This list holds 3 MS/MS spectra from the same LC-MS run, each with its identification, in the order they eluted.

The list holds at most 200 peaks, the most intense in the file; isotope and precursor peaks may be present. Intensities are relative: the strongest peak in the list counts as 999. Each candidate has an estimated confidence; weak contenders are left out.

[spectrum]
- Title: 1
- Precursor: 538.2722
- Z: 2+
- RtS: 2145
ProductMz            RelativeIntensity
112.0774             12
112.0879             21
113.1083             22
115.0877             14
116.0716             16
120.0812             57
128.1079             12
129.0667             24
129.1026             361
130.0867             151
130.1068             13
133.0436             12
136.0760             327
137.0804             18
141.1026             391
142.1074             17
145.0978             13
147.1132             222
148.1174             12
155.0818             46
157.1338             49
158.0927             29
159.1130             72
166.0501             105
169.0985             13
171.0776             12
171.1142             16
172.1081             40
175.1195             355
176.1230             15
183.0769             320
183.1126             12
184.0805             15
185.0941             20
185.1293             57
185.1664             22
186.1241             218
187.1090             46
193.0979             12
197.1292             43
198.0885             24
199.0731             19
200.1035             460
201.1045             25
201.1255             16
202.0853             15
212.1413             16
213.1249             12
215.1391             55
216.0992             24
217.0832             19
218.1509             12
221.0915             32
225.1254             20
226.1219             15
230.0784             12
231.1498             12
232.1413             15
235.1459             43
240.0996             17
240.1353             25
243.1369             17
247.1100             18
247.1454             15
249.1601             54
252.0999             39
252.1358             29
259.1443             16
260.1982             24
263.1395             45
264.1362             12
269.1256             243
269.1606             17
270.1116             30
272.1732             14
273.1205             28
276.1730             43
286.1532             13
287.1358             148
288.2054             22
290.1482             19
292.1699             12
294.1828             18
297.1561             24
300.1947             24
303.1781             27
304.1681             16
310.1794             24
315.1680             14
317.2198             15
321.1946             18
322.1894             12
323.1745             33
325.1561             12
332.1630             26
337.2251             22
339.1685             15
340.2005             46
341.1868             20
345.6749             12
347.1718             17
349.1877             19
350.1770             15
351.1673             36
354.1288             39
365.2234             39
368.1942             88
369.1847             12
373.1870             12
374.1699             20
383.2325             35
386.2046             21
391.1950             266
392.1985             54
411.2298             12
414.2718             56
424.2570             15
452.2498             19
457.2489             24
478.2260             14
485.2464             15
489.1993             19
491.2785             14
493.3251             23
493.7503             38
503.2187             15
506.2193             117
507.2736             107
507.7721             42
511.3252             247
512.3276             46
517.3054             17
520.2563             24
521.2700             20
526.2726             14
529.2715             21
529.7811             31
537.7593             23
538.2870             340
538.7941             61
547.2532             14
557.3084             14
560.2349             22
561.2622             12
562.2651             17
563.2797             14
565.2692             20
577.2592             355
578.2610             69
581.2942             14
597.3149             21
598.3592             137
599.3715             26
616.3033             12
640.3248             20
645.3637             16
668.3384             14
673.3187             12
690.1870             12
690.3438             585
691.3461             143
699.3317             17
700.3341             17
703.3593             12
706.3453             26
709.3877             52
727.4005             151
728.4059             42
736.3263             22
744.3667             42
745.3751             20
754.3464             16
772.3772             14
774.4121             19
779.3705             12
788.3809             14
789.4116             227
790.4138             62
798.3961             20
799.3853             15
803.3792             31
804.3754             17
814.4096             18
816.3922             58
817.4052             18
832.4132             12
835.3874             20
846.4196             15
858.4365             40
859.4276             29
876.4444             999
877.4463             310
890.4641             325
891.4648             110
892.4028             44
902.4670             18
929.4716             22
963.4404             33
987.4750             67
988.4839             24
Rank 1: AQSVIADTDR
Certainty: 99%
Chemical formula: C43H74N14O18
Theoretical neutral mass: 1074.5306 Da
Error: -0.7 ppm
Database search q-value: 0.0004
Ions assigned:
112.09,imm. R-NH3
157.13,int(IA-CO)
158.09,y1-NH3
159.11,int(SV-CO)
169.10,int(SV-H2O)
172.11,a2
175.12,y1
176.12,y1 iso1
183.08,b2-NH3
184.08,b2-NH3 iso1
185.13,int(IA)
187.11,int(SV)
198.09,int(QS-H2O)
199.07,int(DT-H2O)
200.10,b2
201.10,b2 iso1
216.10,int(QS)
217.08,int(DT)
259.14,a3
269.13,b3-H2O
270.11,b3-NH3
273.12,y2-NH3
287.14,b3
290.15,y2
297.16,int(QSV-H2O)
300.19,int(SVI)
315.17,int(QSV)
345.67,y6++
368.19,b4-H2O
373.19,y3-H2O
374.17,y3-NH3
386.20,b4
391.20,y3
392.20,y3 iso1
489.20,y4-NH3
493.75,y9-H2O++
506.22,y4
529.27,p-H2O++
560.23,y5-NH3
577.26,y5
578.26,y5 iso1
673.32,y6-NH3
690.34,y6
691.35,y6 iso1
789.41,y7
790.41,y7 iso1
858.44,y8-H2O
876.44,y8
877.45,y8 iso1
987.48,y9-NH3
988.48,y9-NH3 iso1

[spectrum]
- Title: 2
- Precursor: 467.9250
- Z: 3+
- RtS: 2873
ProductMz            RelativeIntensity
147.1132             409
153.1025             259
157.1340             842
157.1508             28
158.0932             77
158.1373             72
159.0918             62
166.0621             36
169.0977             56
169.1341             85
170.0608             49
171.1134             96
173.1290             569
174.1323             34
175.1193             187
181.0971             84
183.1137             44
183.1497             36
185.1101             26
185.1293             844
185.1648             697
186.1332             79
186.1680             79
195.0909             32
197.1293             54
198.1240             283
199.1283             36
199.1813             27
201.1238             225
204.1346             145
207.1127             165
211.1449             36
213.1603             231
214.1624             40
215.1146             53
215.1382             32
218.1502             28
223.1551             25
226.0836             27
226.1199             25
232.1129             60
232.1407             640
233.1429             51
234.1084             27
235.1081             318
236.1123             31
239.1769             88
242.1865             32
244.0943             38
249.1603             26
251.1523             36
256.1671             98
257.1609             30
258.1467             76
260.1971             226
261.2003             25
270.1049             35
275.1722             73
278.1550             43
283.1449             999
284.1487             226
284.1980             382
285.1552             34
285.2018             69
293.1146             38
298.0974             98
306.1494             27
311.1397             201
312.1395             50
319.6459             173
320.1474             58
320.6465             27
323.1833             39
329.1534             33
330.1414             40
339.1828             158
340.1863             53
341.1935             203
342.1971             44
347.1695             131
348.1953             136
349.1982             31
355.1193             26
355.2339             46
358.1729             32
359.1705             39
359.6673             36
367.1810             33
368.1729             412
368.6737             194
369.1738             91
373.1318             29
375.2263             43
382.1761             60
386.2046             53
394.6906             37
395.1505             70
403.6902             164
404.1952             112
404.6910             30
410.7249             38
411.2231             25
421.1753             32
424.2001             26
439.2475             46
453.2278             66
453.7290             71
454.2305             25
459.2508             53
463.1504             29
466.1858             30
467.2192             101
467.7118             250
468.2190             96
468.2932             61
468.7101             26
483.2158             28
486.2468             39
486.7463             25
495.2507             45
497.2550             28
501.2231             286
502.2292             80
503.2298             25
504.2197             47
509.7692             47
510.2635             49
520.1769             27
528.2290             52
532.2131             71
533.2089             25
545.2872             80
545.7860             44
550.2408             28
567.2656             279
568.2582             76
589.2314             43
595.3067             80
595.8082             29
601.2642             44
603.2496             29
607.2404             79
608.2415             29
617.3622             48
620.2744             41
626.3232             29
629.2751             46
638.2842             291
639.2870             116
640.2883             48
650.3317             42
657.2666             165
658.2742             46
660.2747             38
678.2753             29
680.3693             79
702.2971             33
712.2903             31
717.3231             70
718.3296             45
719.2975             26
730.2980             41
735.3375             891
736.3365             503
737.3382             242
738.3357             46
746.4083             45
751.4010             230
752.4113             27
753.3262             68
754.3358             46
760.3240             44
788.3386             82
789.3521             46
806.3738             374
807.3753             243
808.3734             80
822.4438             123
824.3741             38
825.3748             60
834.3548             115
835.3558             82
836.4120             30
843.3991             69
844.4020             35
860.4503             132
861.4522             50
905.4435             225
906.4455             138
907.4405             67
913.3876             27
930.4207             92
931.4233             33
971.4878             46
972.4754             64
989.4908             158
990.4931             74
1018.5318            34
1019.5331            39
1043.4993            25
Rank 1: VISLENENKDLK
Certainty: 90%
Chemical formula: C60H104N16O22
Theoretical neutral mass: 1400.7511 Da
Error: +1.5 ppm
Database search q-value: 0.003
Ions assigned:
147.11,y1
185.16,a2
186.17,a2 iso1
213.16,b2
214.16,b2 iso1
242.19,y2-H2O
260.20,y2
261.20,y2 iso1
375.23,y3
486.25,y8-H2O++
486.75,y8-H2O++ iso1
495.25,y8++
595.31,y10++
595.81,y10++ iso1
617.36,y5
746.41,y6
860.45,y7
861.45,y7 iso1
971.49,y8-H2O
972.48,y8-NH3
989.49,y8
990.49,y8 iso1
Probable co-eluting peptide: FYALVAPHC[Carbamidomethyl]HGK [z=3] - y2 204.13, b2 311.14, y3 341.19, b3 382.18, y4 501.22, y5 638.28, y6 735.34, y7 806.37, y8 905.44, y9 1018.53

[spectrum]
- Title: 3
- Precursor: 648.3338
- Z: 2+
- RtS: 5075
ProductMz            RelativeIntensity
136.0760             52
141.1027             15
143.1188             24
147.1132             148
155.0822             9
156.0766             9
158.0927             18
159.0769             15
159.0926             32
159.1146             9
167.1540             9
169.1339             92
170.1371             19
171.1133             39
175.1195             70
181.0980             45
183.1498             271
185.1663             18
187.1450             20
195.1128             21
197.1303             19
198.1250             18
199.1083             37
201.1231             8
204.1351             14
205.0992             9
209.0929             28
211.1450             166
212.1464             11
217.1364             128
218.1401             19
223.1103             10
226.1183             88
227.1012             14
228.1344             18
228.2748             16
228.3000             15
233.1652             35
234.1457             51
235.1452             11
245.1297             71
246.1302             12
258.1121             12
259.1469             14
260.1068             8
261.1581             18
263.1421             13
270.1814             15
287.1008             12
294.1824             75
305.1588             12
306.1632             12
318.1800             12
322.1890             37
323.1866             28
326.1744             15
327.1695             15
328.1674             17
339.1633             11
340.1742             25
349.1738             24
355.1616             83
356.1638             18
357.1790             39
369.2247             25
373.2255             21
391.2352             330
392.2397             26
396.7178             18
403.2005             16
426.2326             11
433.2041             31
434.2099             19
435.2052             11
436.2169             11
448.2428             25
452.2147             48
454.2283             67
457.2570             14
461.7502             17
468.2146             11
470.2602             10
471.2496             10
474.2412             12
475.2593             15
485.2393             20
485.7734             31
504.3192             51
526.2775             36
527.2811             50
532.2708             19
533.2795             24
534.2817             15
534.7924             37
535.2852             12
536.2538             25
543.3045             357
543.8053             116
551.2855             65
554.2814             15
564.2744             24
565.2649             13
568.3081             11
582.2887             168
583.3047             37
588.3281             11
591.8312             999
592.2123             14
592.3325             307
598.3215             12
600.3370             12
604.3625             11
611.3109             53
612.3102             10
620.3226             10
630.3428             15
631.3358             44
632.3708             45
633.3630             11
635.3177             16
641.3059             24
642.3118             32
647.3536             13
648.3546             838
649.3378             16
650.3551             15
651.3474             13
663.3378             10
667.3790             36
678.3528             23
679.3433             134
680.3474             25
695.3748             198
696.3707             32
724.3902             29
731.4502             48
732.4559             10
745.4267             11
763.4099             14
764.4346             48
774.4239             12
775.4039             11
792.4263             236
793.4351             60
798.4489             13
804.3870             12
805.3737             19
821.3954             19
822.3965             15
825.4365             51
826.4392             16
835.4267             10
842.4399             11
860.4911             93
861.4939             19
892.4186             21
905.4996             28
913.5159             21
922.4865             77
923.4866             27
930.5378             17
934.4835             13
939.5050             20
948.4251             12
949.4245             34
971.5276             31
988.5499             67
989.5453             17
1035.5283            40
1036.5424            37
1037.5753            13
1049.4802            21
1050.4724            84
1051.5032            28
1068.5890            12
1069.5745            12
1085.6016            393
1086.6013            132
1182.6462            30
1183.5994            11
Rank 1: EPFPTIYVDSK
Certainty: 90%
Chemical formula: C61H90N12O19
Theoretical neutral mass: 1294.6445 Da
Error: +6.6 ppm
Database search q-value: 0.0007
Protein: Asparagine--tRNA ligase, cytoplasmic (A0A8R2AHG8)
Ions assigned:
136.08,imm. Y
147.11,y1
199.11,a2
209.09,b2-H2O
227.10,b2
234.15,y2
349.17,y3
448.24,y4
461.75,y8++
526.28,y9-H2O++
611.31,y5
612.31,y5 iso1
724.39,y6
825.44,y7
826.44,y7 iso1
922.49,y8
923.49,y8 iso1
Probable co-eluting peptide: IPPQEVQIPFK [z=2] - b2 211.15, y2 294.18, y3 391.24, y4 504.32, y6 731.45, b7 792.43, y7 860.49, y8 988.55, y9 1085.60

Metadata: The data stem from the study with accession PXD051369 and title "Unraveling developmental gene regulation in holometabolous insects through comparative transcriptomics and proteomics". The sample analysed here came from Bombyx mori. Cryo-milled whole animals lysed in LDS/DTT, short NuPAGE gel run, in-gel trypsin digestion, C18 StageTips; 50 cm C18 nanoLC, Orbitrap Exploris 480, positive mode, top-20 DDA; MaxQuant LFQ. Cleavage enzyme: trypsin. Instrument: Orbitrap Exploris 480 (fragmentation by HCD).